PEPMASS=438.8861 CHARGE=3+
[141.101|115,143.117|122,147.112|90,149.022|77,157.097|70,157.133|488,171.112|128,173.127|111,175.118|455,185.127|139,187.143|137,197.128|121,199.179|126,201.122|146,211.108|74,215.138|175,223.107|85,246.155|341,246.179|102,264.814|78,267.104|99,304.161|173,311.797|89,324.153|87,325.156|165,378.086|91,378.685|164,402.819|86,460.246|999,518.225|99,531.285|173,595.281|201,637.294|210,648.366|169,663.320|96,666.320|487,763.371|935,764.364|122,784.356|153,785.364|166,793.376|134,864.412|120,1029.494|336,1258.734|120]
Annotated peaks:
y(1)	175.118
y(2)	304.161
y(4)	460.246
y(5)	531.285
y(7)	793.376
y(8)	864.412
b(2)	185.127
b(6)	637.294
b(7)	784.356
a(2)	157.133
Best hit: AIEHADFAGVER [99%]
Chemical formula: C57H87N17O19; Precursor mass error: +0.0 ppm; Share of listed intensity explained: 35%; Cleavages seen: 8 of 11; Observed mass: 1313.636 Da; Peptide ends: one end was not made by the enzyme

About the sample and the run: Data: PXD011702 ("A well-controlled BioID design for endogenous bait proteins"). Organism(s): Homo sapiens. The study develops a BioID proximity-labelling design for endogenous p53 in which a T2A-BirA* module is knocked into the TP53 locus and a base editor converts T2A cleavage into a p53-BirA* fusion, giving isogenic control and bait populations. Endogenous-design samples are compared with forced overexpression of p53-BirA* and parental controls by label-free quantification after doxorubicin treatment, in biological triplicate. Experimental condition: strain: HCT116; material: cells; treatment: doxorubicin and biotin; dose: doxorubicin 1 µM; biotin 50 µM; time: 24 h; medium: McCoy's 5A with dialyzed FBS; extract: streptavidin enrichment of biotinylated proteins. Protease: trypsin. Run on Q Exactive. Multiply charged fragments may be listed at their singly charged m/z, since the data were charge-deconvoluted.